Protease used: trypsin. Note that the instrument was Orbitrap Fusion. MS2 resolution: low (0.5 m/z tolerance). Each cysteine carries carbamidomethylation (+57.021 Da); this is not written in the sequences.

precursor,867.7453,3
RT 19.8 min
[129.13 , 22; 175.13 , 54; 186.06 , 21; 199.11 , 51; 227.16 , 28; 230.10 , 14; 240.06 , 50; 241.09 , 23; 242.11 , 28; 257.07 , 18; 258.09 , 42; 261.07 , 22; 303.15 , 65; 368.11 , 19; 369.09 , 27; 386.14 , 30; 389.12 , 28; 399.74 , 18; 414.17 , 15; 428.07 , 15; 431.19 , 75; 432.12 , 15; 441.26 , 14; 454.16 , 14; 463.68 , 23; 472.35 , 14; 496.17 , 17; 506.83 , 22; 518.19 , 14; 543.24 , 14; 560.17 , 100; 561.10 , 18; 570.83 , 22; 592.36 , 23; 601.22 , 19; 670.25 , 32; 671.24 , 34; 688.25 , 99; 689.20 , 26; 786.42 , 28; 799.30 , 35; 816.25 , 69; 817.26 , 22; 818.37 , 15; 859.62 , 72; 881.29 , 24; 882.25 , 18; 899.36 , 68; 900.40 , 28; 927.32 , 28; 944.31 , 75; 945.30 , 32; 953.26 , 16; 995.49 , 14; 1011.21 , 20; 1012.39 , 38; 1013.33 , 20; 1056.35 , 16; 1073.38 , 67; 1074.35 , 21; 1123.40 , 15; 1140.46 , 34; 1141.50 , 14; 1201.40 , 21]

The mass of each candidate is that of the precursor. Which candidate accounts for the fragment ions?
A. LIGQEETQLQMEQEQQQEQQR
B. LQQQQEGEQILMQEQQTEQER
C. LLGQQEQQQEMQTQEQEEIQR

A, sequence LIGQEETQLQMEQEQQQEQQR.

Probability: 99%
Peak identities: 560.17 = y4 | 688.25 = y5 | 944.31 = y7 | 431.19 = y3 | 816.25 = y6 | 899.36 = b8 | 1073.38 = y8 | 303.15 = y2 | 175.13 = y1 | 199.11 = a2 | 1012.39 = b9 or b17-18^2 | 799.30 = y6-17 | 1140.46 = b10 | 671.24 = y5-17 | 670.25 = b6 | 945.30 = y7 iso1 | 927.32 = y7-17 | 900.40 = b8 iso1 | 786.42 = y12-18^2 | 227.16 = b2 | 689.20 = y5 iso1 | 881.29 = b8-18 | 570.83 = b10^2 | 817.26 = y6 iso1 | 1201.40 = y9 | 1074.35 = y8 iso1 | 601.22 = y9^2 | 561.10 = y4 iso1 | 1056.35 = y8-17 | 414.17 = y3-17 | 432.12 = y3 iso1 | 1141.50 = b10 iso1 | 995.49 = b9-17